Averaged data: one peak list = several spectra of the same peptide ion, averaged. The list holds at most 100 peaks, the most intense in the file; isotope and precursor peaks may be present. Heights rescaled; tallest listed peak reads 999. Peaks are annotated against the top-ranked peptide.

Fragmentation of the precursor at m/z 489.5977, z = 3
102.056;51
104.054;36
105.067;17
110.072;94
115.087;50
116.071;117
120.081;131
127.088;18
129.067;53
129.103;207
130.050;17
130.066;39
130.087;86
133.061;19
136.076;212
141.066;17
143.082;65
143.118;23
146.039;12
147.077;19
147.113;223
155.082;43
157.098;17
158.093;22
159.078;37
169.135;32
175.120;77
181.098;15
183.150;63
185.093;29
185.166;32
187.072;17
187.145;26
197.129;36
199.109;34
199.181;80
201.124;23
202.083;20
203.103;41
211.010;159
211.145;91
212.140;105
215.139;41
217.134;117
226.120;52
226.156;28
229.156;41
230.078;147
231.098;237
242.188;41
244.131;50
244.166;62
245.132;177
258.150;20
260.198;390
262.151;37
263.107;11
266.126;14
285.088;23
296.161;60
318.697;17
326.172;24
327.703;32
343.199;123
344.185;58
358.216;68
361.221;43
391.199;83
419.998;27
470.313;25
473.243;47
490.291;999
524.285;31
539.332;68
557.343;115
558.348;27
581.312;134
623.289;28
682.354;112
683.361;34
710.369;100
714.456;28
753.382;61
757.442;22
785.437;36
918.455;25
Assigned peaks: {"175.120": "y1", "262.151": "y2", "361.221": "y3", "524.285": "y4", "581.312": "y5", "682.354": "y6", "470.313": "b4", "557.343": "b5", "327.703": "b6++", "785.437": "b7", "158.093": "y1-NH3", "539.332": "b5-H2O", "318.697": "b6-H2O++", "757.442": "a7", "104.054": "imm M", "136.076": "imm Y", "558.348": "b5 isotope", "683.361": "y6 isotope"}
Candidates, best first:
  TRIVSPMTGYVSR | confident
Elemental formula: C63H107N19O19S

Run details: Species of origin: Escherichia coli. Fragmentation used: HCD.